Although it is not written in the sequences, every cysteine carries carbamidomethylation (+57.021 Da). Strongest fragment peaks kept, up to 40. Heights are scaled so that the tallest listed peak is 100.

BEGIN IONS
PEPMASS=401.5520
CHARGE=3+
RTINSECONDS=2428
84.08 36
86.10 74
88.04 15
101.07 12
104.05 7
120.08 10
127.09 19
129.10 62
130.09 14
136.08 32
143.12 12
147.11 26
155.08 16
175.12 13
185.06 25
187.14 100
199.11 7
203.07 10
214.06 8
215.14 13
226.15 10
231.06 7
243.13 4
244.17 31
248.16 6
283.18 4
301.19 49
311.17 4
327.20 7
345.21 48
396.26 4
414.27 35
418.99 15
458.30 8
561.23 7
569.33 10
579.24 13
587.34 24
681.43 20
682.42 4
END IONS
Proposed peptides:
- DDYKGPILGPK [0.99]
Modifications: none
Elemental formula: C55H87N13O17
Protein's organism: Dreissena polymorpha
Measured neutral mass: 1201.634 Da
Fragment annotation: y1 147.11, y2 244.17, y3 301.19, y4 414.27, y7 681.43, b2 231.06, b5 579.24, y1-H2O 129.10, y1-NH3 130.09, y2-H2O 226.15, y3-H2O 283.18, y4-H2O 396.26, b5-H2O 561.23, a1 88.04, a2 203.07, internal GP-CO 127.09, internal GP 155.08, Imm-K-NH3 84.08, Imm-L/I 86.10, Imm-Y 136.08

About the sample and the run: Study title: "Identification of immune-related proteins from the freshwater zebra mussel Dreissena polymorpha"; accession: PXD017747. The sample originates from Dreissena polymorpha. Proteolysis: trypsin. Instrument = Q Exactive HF.